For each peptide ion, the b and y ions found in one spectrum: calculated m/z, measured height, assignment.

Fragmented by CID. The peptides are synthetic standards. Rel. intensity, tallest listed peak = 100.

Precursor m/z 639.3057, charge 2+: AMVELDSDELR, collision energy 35
203.085 ... 12 [b2], 288.203 ... 8 [y2], 302.153 ... 12 [b3], 310.156 ... 2 [y5(2+)], 417.246 ... 8 [y3], 424.211 ... 1 [y7(2+)], 431.196 ... 19 [b4], 488.733 ... 1 [y8(2+)], 532.273 ... 13 [y4], 538.267 ... 79 [y9(2+)]
544.280 ... 33 [b5], 603.787 ... 7 [y10(2+)], 619.305 ... 32 [y5], 659.307 ... 13 [b6], 734.332 ... 100 [y6], 746.339 ... 8 [b7], 847.416 ... 72 [y7], 861.366 ... 6 [b8], 976.458 ... 70 [y8], 990.408 ... 8 [b9]
1075.527 ... 40 [y9], 1103.493 ... 9 [b10]

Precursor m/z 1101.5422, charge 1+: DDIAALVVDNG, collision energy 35
415.182 ... 3 [b4], 486.219 ... 9 [b5], 503.246 ... 5 [y5], 599.304 ... 38 [b6], 616.330 ... 5 [y6], 687.367 ... 5 [y7], 698.372 ... 100 [b7], 758.404 ... 4 [y8], 797.440 ... 81 [b8], 871.488 ... 2 [y9]
912.467 ... 19 [b9], 1026.510 ... 48 [b10]

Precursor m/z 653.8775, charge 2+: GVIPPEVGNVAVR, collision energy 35
270.181 ... 2 [b3], 519.291 ... 100 [y10(2+)], 575.833 ... 7 [y11(2+)], 615.357 ... 2 [y6], 692.398 ... 1 [b7], 940.521 ... 2 [y9], 1037.574 ... 10 [y10]

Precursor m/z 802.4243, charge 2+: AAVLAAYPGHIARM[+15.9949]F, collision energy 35
242.150 ... 2 [b3], 313.122 ... 4 [y2], 424.216 ... 1 [y7(2+)], 426.271 ... 8 [b5], 469.223 ... 5 [y3], 472.742 ... 4 [y8(2+)], 476.256 ... 4 [b10(2+)], 497.308 ... 11 [b6], 532.798 ... 4 [b11(2+)], 540.260 ... 7 [y4]
554.274 ... 3 [y9(2+)], 568.317 ... 4 [b12(2+)], 589.792 ... 13 [y10(2+)], 625.311 ... 12 [y11(2+)], 646.367 ... 11 [b13(2+)], 653.344 ... 8 [y5], 660.372 ... 20 [b7], 681.853 ... 5 [y12(2+)], 719.885 ... 74 [b14(2+)], 731.387 ... 14 [y13(2+)]
757.424 ... 8 [b8], 766.906 ... 5 [y14(2+)], 790.403 ... 1 [y6], 847.424 ... 1 [y7], 944.477 ... 100 [y8], 951.505 ... 8 [b10], 1064.589 ... 7 [b11], 1107.540 ... 25 [y9], 1135.626 ... 7 [b12], 1178.578 ... 11 [y10]
1249.615 ... 10 [y11], 1291.727 ... 2 [b13], 1362.699 ... 2 [y12]

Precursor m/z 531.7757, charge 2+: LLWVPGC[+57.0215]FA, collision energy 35
227.175 ... 2 [b2], 237.123 ... 1 [y2], 397.154 ... 2 [y3], 413.255 ... 11 [b3], 454.175 ... 16 [y4], 512.323 ... 94 [b4], 551.228 ... 100 [y5], 609.376 ... 4 [b5], 650.297 ... 7 [y6], 666.397 ... 2 [b6]
826.428 ... 2 [b7], 836.376 ... 3 [y7], 973.496 ... 2 [b8]

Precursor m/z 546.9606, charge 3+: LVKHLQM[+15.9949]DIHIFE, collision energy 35
213.160 ... 4 [b2], 295.129 ... 28 [y2], 296.202 ... 5 [b5(2+)], 360.232 ... 2 [b6(2+)], 408.213 ... 4 [y3], 433.749 ... 9 [b7(2+)], 460.713 ... 9 [y7(2+)], 478.314 ... 2 [b4], 491.263 ... 18 [b8(2+)], 524.742 ... 5 [y8(2+)]
581.284 ... 3 [y9(2+)], 591.398 ... 4 [b5], 616.334 ... 93 [b10(2+)], 649.814 ... 10 [y10(2+)], 658.356 ... 19 [y5], 672.876 ... 100 [b11(2+)], 713.861 ... 62 [y11(2+)], 719.456 ... 3 [b6], 746.411 ... 41 [b12(2+)], 763.395 ... 11 [y12(2+)]
773.383 ... 2 [y6], 866.492 ... 2 [b7], 920.418 ... 4 [y7], 981.519 ... 1 [b8], 1094.603 ... 1 [b9]

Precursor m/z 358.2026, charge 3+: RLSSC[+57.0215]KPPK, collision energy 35
147.113 ... 24 [y1], 171.113 ... 4 [y3(2+)], 222.632 ... 3 [b4(2+)], 235.160 ... 3 [y4(2+)], 244.166 ... 23 [y2], 270.192 ... 11 [b2], 302.647 ... 6 [b5(2+)], 315.176 ... 18 [y5(2+)], 341.218 ... 100 [y3], 402.208 ... 3 [y7(2+)]
415.221 ... 58 [b7(2+)], 444.257 ... 27 [b4], 458.750 ... 15 [y8(2+)], 463.747 ... 58 [b8(2+)], 469.313 ... 13 [y4], 604.287 ... 41 [b5], 629.344 ... 7 [y5], 716.376 ... 1 [y6], 732.382 ... 7 [b6]